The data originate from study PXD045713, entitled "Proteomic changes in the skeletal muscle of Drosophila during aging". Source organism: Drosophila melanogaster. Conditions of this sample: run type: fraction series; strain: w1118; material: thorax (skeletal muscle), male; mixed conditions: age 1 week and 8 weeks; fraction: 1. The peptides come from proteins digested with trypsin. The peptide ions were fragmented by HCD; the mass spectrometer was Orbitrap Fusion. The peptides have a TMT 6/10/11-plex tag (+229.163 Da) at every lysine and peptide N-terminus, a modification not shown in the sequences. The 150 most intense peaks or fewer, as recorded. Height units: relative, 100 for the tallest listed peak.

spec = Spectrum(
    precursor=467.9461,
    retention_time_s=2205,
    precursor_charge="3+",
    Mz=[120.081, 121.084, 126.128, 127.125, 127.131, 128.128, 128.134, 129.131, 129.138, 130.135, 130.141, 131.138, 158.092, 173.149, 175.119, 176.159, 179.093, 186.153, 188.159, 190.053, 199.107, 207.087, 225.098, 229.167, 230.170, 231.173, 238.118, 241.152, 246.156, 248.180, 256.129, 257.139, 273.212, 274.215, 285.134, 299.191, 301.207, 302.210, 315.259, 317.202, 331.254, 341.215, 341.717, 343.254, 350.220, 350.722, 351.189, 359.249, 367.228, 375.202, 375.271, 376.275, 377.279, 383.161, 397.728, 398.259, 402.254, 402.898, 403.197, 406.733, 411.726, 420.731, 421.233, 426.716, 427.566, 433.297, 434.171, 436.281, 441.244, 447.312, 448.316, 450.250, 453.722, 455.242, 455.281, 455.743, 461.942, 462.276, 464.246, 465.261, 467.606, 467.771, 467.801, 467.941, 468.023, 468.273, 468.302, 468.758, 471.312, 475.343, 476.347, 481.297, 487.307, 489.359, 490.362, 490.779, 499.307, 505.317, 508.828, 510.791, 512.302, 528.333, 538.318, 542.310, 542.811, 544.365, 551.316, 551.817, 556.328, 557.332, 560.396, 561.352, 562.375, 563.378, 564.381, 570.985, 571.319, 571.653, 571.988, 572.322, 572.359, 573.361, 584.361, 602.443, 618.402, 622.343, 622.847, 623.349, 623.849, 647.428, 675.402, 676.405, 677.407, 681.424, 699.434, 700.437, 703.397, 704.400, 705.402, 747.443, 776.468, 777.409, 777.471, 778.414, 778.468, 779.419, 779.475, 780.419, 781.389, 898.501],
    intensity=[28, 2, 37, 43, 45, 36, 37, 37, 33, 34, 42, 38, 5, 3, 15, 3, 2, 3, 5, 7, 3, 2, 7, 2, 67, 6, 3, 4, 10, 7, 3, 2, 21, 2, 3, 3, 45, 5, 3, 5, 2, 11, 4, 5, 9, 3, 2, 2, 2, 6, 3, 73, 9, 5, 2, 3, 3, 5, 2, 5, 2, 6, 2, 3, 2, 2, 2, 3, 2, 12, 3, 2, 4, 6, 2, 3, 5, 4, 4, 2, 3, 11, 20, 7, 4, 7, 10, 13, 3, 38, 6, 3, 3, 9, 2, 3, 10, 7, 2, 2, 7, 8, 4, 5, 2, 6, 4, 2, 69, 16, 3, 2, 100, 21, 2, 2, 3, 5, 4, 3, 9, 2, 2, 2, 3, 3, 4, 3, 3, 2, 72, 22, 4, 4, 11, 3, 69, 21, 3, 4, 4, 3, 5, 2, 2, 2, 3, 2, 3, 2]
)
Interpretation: APTGFHSVK
Match confidence: 99%
Calculated monoisotopic mass: 1400.8182 Da | Precursor error: -1.2 ppm | Cleavages seen: 8 of 8 | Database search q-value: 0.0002 | Protein match: RE01730p (Swim, Q7JWQ7) | Neutral mass: 1400.816 Da
Peak identities: 120.081 [Imm-F], 121.084 [Imm-F 13C], 126.128 [reporter ion], 127.125 [reporter ion], 127.131 [reporter ion], 128.128 [reporter ion], 128.134 [reporter ion], 129.131 [reporter ion], 129.138 [reporter ion], 130.135 [reporter ion], 130.141 [reporter ion], 131.138 [reporter ion], 199.107 [internal PT], 207.087 [internal HS-H2O], 225.098 [internal HS], 230.170 [intact tag], 231.173 [intact tag 13C], 238.118 [internal PTG-H2O], 256.129 [internal PTG], 257.139 [internal FH-CO], 273.212 [a1], 274.215 [a1 13C], 285.134 [internal FH], 301.207 [b1], 302.210 [b1 13C], 341.215 [y4-H2O(2+)], 341.717 [y4-H2O(2+) 13C], 350.220 [y4(2+)], 350.722 [y4(2+) 13C], 359.249 [y1-NH3], 376.275 [y1], 377.279 [y1 13C], 398.259 [b2], 403.197 [internal PTGF], 411.726 [b6-H2O(2+)], 420.731 [b6(2+)], 421.233 [b6(2+) 13C], 455.242 [b7-H2O(2+)], 455.743 [b7-H2O(2+) 13C], 461.942 [p-H2O(3+)], 462.276 [p-H2O(3+) 13C], 464.246 [b7(2+)], 471.312 [a3], 475.343 [y2], 476.347 [y2 13C], 481.297 [b3-H2O], 499.307 [b3], 528.333 [a4], 538.318 [b4-H2O], 542.310 [y8-H2O(2+)], 542.811 [y8-H2O(2+) 13C], 544.365 [y3-H2O], 551.316 [y8(2+)], 551.817 [y8(2+) 13C], 556.328 [b4], 557.332 [b4 13C], 562.375 [y3], 563.378 [y3 13C], 564.381 [y3 13C2], 675.402 [a5], 676.405 [a5 13C], 677.407 [a5 13C2], 681.424 [y4-H2O], 699.434 [y4], 700.437 [y4 13C], 703.397 [b5], 704.400 [b5 13C], 705.402 [b5 13C2]